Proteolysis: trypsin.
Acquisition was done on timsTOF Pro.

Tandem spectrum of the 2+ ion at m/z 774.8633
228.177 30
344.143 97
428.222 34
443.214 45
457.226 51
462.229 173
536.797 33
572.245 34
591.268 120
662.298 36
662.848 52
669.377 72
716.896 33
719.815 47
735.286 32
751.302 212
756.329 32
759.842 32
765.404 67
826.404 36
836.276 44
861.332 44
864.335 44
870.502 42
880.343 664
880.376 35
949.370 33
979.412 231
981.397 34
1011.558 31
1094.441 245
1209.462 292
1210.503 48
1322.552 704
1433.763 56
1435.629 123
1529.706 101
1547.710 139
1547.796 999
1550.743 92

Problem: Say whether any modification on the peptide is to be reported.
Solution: Yes, the peptide carries carbamidomethylation on C8.

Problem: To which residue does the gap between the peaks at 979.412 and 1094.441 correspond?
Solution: Gap of 115.029 observed, consistent with residue mass 115.027 for aspartate (D).

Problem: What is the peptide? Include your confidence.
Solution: ILLDDVEC[+57.0215]EGTER
Certainty: high

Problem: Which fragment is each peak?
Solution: {"y11": 1322.552, "y7": 880.343, "y10": 1209.462, "y9": 1094.441, "y8": 979.412, "y6": 751.302, "y4": 462.229, "y12": 1435.629, "y5": 591.268, "int. LDD": 344.143, "b6": 669.377, "int. LLDD": 457.226, "int. LDDV": 443.214}